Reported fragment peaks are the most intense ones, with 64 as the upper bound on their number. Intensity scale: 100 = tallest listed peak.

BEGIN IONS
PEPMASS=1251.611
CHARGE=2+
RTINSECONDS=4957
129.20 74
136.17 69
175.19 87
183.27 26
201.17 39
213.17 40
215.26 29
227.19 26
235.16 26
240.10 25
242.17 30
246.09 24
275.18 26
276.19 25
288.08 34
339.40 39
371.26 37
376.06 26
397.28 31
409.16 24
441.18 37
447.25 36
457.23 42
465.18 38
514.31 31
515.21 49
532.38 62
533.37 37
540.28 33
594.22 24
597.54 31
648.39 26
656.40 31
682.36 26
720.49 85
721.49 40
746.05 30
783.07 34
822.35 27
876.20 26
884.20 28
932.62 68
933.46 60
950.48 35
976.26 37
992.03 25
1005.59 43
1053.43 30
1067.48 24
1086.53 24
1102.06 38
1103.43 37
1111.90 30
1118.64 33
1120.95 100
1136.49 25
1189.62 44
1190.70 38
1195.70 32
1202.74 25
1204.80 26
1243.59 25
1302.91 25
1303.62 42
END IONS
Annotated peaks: {"y1": 175.19, "y4": 532.38, "y6": 720.49, "y8": 932.62, "y10": 1118.64, "y11": 1189.62, "y12": 1302.91, "y4-H2O": 514.31, "b4-H2O": 457.23, "a2": 235.16, "a4": 447.25, "immonium Y": 136.17, "y6 isotope": 721.49, "y11 isotope": 1190.70}
Leading candidate: VYPDEDHSGTVLASVPDSTPFLR, probability 0.90
Calculated mass: 2501.2074 Da; Cleavages seen: 7 of 22; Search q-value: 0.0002; Stretches of unproven order: V1-V11, S14-V15, P16-D17, S18-T19, P20-L22

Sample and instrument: Source species: Mycolicibacterium smegmatis. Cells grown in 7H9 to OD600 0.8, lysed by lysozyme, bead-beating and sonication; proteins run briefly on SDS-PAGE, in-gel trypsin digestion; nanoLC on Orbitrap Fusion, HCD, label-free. Experimental condition: material: whole cells; medium: Middlebrook 7H9; time: mid-exponential phase (OD600 0.8); genotype: wild type. For digestion, trypsin was used. Spectra from Orbitrap Fusion. Fragments were measured at unit resolution, so match them within 0.5 m/z.